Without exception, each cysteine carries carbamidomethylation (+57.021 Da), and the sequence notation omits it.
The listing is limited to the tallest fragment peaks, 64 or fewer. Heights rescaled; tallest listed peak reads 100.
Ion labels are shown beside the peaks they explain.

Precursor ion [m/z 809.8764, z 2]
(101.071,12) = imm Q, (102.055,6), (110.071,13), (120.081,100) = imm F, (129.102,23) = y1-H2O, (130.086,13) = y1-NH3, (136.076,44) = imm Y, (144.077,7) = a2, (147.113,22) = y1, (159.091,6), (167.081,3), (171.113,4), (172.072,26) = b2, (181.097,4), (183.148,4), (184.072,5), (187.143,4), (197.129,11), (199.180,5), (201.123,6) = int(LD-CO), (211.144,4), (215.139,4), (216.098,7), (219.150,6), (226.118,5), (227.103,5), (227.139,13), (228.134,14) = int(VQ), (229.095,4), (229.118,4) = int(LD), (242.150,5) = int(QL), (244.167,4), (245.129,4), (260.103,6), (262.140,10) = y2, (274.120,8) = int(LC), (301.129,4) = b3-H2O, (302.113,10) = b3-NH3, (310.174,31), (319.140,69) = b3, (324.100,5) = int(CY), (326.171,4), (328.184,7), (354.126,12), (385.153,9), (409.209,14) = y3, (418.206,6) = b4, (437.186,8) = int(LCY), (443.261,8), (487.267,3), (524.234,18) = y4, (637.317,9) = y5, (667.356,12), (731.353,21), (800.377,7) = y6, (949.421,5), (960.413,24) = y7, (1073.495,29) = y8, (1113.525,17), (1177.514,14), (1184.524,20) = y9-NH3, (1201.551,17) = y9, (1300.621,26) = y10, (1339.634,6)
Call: NGFVQLCYLDFDK
Conf.: probable
Chemical formula: C74H107N17O22S
Calculated monoisotopic mass: 1617.7497 Da
Mass error: -7.1 ppm
Bonds covered: 11 of 12
Protein match: glutathione transferase (gstm.1, Q6PFJ6)
Protein positions: 109-121
Neutral mass: 1617.738 Da
Order not fixed by the main ion series: N1-G2

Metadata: The material is from Danio rerio. Recorded for this sample: material: larval heads. The digesting enzyme was trypsin. Run on Q Exactive. The software merged each recognised isotope cluster into one peak at charge 1.